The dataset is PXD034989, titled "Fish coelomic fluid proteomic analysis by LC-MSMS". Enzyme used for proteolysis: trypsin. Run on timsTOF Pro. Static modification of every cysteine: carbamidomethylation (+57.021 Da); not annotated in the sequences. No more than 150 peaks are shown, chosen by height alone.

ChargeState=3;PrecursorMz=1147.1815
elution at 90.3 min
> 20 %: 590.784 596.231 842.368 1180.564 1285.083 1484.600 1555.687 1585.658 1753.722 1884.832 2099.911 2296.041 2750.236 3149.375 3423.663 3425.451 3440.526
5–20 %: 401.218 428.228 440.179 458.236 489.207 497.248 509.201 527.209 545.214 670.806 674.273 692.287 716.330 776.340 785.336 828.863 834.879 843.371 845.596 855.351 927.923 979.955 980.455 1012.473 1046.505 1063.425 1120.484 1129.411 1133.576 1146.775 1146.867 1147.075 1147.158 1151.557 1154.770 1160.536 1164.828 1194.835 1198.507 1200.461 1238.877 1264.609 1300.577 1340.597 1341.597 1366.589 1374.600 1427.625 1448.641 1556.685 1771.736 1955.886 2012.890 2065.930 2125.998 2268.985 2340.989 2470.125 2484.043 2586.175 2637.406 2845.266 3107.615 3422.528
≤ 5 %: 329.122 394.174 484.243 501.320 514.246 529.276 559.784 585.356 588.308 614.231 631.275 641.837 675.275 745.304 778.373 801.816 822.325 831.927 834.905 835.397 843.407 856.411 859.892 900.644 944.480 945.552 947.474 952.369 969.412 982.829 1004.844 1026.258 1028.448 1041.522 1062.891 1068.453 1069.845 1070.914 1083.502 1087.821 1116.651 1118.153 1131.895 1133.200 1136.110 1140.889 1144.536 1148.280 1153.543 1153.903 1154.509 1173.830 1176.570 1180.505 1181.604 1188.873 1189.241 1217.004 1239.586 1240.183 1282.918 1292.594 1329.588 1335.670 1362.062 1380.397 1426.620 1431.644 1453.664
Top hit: ADSPSSFYNCANGITWIQSCPAGLVFSDSCK
Conf.: strong, 90%
Elemental formula: C148H219N39O50S3 | Monoisotopic mass: 3438.4955 Da | Residues the ladder does not order: A1-S6, N9-C10, G13-I14, G23-L24, V25-F26, S29-K31
Matched peaks:
ion	m/z
b14	1484.600
y14	1555.687
y11	1180.564
b16-H2O	1753.722
b17	1884.832
y7	842.368
b19	2099.911
y28-NH3	3149.375
b15	1585.658
y11(2+)	590.784
y5	596.231
b8	855.351
y12(2+)	670.806
b18	2012.890
y7 isotope	843.371
y17	1955.886
y19	2125.998
y13	1427.625
y14 isotope	1556.685
b7	692.287
y9	1012.473
b16	1771.736
y16(2+)	927.923
y12	1340.597
b6	545.214
internal-WIQ	428.228
y24(2+)	1374.600
internal-IQSC	489.207
b10	1129.411
b5-H2O	440.179
internal-ITW	401.218
b6-H2O	527.209
y15(2+)	834.879
y4	509.201
internal-GITW	458.236
b7-H2O	674.273
b11	1200.461
y3	394.174
y10	1083.502
internal-TWIQ	529.276
b9-NH3	952.369
b7-H2O isotope	675.275